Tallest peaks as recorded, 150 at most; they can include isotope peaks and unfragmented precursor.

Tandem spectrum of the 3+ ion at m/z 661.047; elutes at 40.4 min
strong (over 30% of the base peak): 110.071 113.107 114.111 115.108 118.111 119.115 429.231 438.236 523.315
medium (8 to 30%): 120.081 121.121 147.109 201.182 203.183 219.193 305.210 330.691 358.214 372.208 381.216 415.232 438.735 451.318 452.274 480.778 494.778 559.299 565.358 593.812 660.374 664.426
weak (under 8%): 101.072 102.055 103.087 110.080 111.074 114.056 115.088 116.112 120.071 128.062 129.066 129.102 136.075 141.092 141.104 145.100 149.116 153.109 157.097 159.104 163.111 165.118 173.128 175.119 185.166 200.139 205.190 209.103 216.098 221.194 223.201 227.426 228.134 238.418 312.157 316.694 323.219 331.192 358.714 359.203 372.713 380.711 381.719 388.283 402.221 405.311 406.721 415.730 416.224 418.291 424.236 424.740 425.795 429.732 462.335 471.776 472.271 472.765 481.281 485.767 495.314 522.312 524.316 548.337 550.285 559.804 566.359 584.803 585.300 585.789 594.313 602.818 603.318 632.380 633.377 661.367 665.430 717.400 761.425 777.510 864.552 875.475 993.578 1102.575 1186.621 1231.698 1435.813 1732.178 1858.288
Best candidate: [iTRAQ8plex]-FAHTNIESLVNK[iTRAQ8plex], probability 99%
Calculated monoisotopic mass: 1980.1254 Da
Explained intensity: 73%
Precursor neutral mass: 1980.119 Da
What each peak is: 102.06 (imm(E)), 110.07 (imm(H)), 111.07 (imm(H) isotope), 113.11 (tag reporter), 114.11 (tag reporter), 115.11 (tag reporter), 116.11 (tag reporter), 118.11 (tag reporter), 119.12 (tag reporter), 121.12 (tag reporter), 200.14 (int(NI-CO)), 209.10 (int(AH)), 216.10 (int(TN)), 228.13 (int(NI)), 305.21 (cleaved tag), 330.69 (b3^2), 331.19 (b3^2 isotope), 372.21 (b4-H2O^2), 372.71 (b4-H2O^2 isotope), 381.22 (b4^2), 381.72 (b4^2 isotope), 429.23 (b5-H2O^2), 429.73 (b5-H2O^2 isotope), 438.24 (b5^2), 438.74 (b5^2 isotope), 451.32 (y1), 452.27 (b1), 485.77 (b6-H2O^2), 494.78 (b6^2), 495.31 (a2), 523.32 (b2), 524.32 (b2 isotope), 548.34 (y2-NH3), 550.29 (b7-H2O^2), 559.30 (b7^2), 559.80 (b7^2 isotope), 565.36 (y2), 566.36 (y2 isotope), 593.81 (b8-H2O^2), 594.31 (b8-H2O^2 isotope), 602.82 (b8^2), 603.32 (b8^2 isotope), 632.38 (a3), 664.43 (y3), 665.43 (y3 isotope), 761.43 (b4), 777.51 (y4), 864.55 (y5), 875.48 (b5), 993.58 (y6), 1186.62 (b8-H2O)

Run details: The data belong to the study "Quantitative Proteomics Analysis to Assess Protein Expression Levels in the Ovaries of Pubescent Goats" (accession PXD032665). Sample origin: Capra hircus. Conditions of this sample: strain: Anhui white goat; material: ovary; itraq mix: prepubertal and pubertal ovaries. The protease here was trypsin. Acquisition was done on Q Exactive HF.